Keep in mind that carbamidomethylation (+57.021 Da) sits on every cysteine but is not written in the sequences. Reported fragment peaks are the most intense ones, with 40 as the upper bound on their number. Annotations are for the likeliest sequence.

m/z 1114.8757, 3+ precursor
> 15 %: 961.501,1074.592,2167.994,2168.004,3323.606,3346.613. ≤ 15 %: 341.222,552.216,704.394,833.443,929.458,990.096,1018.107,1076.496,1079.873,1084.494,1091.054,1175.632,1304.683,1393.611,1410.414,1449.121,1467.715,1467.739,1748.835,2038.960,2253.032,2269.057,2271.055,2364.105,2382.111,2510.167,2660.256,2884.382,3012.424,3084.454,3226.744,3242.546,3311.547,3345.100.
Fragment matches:
y6 704.394
y7 +E 833.443
y8 +Q 961.501
y9 +L 1074.592
y10 +T 1175.632
y11 +E 1304.683
y12 +Y 1467.739
y22 2660.256
b3 +QVL 341.222
b17 2038.960
b18 +E 2167.994
b18++ 1084.494
b19 +T 2269.057
b20 +L 2382.111
b21 +Q 2510.167
b25 3012.424
b16-H2O++ 929.458
b20-H2O 2364.105
internal EMQY 552.216
Possible sequences:
#1 QVLDNLTMEKSDLEMQYETLQEELMALK (confidence 90%)
Modifications: none
Molecular formula: C143H236N34O51S3
Calculated monoisotopic mass: 3341.6081 Da

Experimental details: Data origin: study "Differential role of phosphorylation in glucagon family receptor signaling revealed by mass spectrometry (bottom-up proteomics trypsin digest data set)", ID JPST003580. Sample origin: Homo sapiens. FreeStyle 293-F lysates; anti-FLAG (or streptavidin) enrichment on AssayMap Bravo; reduction, alkylation, trypsin/Lys-C digest; nanoElute C18 80 min gradient on timsTOF Pro, DDA-PASEF and DIA-PASEF; Mascot search and Skyline quantification. Recorded for this sample: strain: FreeStyle 293-F; material: cells; treatment: vehicle (DMSO); time: 10 min. Proteolysis was carried out with trypsin.